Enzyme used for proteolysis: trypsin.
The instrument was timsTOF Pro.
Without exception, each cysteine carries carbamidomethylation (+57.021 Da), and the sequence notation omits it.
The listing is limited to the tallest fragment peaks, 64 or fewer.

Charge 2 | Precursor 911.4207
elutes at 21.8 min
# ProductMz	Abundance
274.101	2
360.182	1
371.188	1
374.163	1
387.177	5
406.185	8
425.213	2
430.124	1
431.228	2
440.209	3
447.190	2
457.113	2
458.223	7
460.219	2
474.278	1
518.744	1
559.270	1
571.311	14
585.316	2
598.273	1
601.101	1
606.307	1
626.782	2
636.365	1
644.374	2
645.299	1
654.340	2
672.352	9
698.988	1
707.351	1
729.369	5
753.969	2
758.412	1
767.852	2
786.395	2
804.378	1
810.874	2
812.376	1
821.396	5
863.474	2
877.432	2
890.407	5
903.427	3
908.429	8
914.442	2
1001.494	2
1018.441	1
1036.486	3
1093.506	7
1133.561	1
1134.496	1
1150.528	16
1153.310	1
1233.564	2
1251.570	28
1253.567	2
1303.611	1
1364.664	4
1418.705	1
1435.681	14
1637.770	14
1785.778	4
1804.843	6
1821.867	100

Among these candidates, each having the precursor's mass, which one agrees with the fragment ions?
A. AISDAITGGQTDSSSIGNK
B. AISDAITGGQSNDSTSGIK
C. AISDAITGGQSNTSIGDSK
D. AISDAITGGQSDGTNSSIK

C - AISDAITGGQSNTSIGDSK. b and y ions that find a matching peak: 15 for A, 18 for B, 20 for C and 17 for D.

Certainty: 90%
Fragment matches:
* 1821.867 = p
* 1251.570 = y13
* 1150.528 = y12
* 1435.681 = y15
* 571.311 = b6
* 1637.770 = y17
* 672.352 = b7
* 908.429 = y9
* 1093.506 = y11
* 458.223 = b5
* 821.396 = y8
* 729.369 = b8
* 890.407 = y9-H2O
* 1364.664 = y14
* 1036.486 = y10
* 440.209 = b5-H2O
* 786.395 = b9
* 654.340 = b7-H2O
* 274.101 = internal SDA
* 1233.564 = y13-H2O
* 810.874 = y17-NH3^2+
* 914.442 = b10
* 1001.494 = b11
* 606.307 = y6
* 518.744 = y10^2+
* 804.378 = y8-NH3
* 707.351 = y7
* 1303.611 = b14